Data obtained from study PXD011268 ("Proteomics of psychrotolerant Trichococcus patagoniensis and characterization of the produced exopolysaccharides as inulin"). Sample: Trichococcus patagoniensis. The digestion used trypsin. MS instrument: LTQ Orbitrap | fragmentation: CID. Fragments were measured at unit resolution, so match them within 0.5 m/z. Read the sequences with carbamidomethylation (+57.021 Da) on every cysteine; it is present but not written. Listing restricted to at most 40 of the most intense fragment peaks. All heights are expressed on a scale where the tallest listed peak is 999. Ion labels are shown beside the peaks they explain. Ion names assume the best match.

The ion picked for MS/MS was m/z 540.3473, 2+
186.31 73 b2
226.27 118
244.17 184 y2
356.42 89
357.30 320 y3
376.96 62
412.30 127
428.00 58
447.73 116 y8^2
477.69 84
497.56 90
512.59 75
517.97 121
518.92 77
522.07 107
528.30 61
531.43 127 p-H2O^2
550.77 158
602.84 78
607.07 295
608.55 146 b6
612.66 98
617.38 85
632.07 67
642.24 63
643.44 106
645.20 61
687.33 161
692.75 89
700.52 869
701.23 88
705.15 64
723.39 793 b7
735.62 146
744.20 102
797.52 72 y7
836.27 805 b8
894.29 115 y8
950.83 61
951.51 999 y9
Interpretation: KGPIVIDIPK
ID confidence: 99%
Other candidates: -
Mods: none
Precursor error: +4.6 ppm
Share of listed intensity explained: 51%
Backbone bonds with an ion: 6 of 9
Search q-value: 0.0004
Neutral mass: 1078.680 Da